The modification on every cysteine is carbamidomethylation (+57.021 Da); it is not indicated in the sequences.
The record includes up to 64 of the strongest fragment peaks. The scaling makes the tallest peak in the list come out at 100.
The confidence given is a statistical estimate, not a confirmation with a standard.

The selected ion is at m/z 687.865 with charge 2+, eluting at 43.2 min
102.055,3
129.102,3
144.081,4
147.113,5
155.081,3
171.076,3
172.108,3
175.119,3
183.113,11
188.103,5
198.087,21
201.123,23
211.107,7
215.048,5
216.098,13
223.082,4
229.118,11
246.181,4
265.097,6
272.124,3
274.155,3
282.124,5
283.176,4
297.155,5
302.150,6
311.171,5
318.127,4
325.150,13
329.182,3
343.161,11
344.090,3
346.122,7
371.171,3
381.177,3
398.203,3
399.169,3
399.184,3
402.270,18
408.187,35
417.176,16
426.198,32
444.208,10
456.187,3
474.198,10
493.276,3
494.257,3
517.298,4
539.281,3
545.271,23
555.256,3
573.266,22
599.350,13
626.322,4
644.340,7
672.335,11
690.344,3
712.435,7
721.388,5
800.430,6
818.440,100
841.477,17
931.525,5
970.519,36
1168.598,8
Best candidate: EVNTIPGFDGVVK
ID confidence: 0.99
Mods: none | Chemical formula: C62H99N15O20 | Bonds covered: 9 of 12 | Protein's organism: Homo sapiens | Neutral mass: 1373.715 Da
Identified fragments: {"102.055": "a1", "129.102": "y1-H2O", "147.113": "y1", "155.081": "int(PG)", "188.103": "int(NT-CO)", "198.087": "int(NT-H2O)", "201.123": "a2", "211.107": "b2-H2O", "216.098": "int(NT)", "229.118": "b2", "246.181": "y2", "272.124": "int(DGV)", "302.150": "int(PGF)", "311.171": "int(NTI-H2O)", "325.150": "b3-H2O", "329.182": "int(NTI)", "343.161": "b3", "402.270": "y4", "417.176": "int(PGFD)", "426.198": "b4-H2O", "444.208": "b4", "474.198": "int(PGFDG)", "517.298": "y5", "539.281": "b5-H2O", "573.266": "int(PGFDGV)", "721.388": "y7", "800.430": "y8-H2O", "818.440": "y8", "931.525": "y9"}

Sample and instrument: The sample originates from Homo sapiens. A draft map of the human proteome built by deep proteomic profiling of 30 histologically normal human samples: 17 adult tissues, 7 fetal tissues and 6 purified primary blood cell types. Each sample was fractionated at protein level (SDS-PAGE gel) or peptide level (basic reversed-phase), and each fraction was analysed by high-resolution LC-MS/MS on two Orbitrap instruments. The method of fragmentation was HCD.